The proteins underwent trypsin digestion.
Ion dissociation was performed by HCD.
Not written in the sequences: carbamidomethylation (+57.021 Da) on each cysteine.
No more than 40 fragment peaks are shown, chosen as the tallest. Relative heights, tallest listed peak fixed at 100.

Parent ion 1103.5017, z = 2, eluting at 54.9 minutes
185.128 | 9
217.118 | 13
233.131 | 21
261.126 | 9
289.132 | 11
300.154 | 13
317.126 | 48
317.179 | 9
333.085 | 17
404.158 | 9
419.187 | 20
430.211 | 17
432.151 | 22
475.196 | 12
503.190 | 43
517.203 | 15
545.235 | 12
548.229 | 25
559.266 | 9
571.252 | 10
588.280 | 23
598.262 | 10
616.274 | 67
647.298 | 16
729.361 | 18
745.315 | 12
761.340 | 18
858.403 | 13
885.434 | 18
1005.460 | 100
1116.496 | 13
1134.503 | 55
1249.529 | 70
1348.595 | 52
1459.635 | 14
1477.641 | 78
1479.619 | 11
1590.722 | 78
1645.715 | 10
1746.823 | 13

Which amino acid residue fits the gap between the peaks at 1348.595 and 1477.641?
The interval measures 129.046 and matches glutamate (E), residue mass 129.043.

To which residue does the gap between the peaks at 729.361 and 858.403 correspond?
Peak-to-peak difference 129.042; matches glutamate (E), residue mass 129.043.

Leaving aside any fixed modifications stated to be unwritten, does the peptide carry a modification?
Negative.

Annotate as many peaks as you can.
419.187 is y3, 548.229 is y4, 647.298 is y5, 761.340 is y6, 1005.460 is y8, 1134.503 is y9, 1249.529 is y10, 1348.595 is y11, 1477.641 is y12, 1590.722 is y13, 1746.823 is y15, 185.128 is b2, 300.154 is b3, 517.203 is b5, 616.274 is b6, 729.361 is b7, 858.403 is b8, 1116.496 is y9-18, 1459.635 is y12-18, 598.262 is b6-18, 588.280 is a6, 317.126 is int CGV, 333.085 is int DCG, 430.211 is int CGVI, 432.151 is int DCGV

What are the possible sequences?
- IADCGVIEVDEPFNVERED - 0.99